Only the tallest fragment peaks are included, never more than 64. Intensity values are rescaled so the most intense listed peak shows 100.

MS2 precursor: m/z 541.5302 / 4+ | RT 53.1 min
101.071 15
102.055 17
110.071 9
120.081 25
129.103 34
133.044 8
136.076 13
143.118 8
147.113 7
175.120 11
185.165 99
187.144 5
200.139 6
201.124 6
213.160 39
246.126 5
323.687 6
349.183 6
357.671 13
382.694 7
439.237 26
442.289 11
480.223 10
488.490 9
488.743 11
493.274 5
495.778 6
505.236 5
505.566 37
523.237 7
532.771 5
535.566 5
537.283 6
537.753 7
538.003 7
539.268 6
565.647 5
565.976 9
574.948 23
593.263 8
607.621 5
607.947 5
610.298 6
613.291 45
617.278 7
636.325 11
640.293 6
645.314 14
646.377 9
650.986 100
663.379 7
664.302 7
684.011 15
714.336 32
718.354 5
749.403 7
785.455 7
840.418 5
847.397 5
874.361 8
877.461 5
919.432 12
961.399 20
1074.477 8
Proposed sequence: LVIDGRGHLQISC[+57.0215]PHMSSR
Confidence in the match: 0.99
Modifications: carbamidomethylation on C13 | Formula: C90H151N31O27S2 | Theoretical neutral mass: 2162.0837 Da | Precursor mass error: +3.7 ppm | Intensity explained: 57% | Cleavages seen: 12 of 18 | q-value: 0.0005 | Order taken from the database: G5-Q10
Ion assignments: immonium Q at 101.071, immonium H at 110.071, immonium C(cam) at 133.044, y1 at 175.120, a2 at 185.165, int(IS) at 201.124, b2 at 213.160, y3 at 349.183, y6^2 at 357.671, y4 at 480.223, y17^4 at 488.490, y17^4 iso1 at 488.743, y15^3 at 574.948, y10-NH3^2 at 593.263, y16^3 at 613.291, y5 at 617.278, y17^3 at 650.986, y18^3 at 684.011, y6 at 714.336, y7 at 874.361, y16^2 at 919.432, y8 at 961.399, y9 at 1074.477

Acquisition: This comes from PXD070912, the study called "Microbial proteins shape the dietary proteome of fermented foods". Recorded for this sample: material: tempeh; extract: SDS lysate, S-Trap tryptic peptides. Cleavage enzyme: trypsin. Instrument: Orbitrap Exploris 480, HCD.